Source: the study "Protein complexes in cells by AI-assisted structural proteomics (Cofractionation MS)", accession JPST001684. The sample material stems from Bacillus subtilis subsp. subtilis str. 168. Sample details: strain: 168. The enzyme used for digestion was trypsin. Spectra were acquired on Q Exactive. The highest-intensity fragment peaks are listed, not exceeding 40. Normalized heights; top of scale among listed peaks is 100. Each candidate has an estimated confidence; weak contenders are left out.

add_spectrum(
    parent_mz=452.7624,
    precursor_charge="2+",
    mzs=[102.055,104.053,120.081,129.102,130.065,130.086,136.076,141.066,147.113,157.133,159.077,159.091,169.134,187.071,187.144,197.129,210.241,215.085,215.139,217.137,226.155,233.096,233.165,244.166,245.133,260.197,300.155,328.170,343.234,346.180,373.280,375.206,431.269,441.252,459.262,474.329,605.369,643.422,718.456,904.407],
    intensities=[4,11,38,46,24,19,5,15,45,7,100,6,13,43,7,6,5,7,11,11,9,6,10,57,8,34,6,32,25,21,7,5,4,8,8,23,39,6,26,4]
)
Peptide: DALMTIIK (confidence 99%)
Modifications: none
Formula: C40H73N9O12S
Calculated monoisotopic mass: 903.5099 Da
Precursor mass error: +0.3 ppm
Share of listed intensity explained: 68%
Bond coverage: 6 of 7
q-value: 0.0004
Protein: Rifampicin phosphotransferase (rph, O34309)
Protein positions: 395-402
Protein's organism: Bacillus subtilis
Order taken from the database: D1-A2
Labelled peaks: 104.053 M immonium | 129.102 y1-H2O | 130.086 y1-NH3 | 147.113 y1 | 159.077 a2 | 187.071 b2 | 187.144 internal TI-CO | 197.129 internal TI-H2O | 215.085 internal MT-H2O | 215.139 internal TI | 217.137 internal LM-CO | 233.096 internal MT | 245.133 internal LM | 260.197 y2 | 300.155 b3 | 328.170 internal LMT-H2O | 346.180 internal LMT | 373.280 y3 | 459.262 internal LMTI | 474.329 y4 | 605.369 y5 | 718.456 y6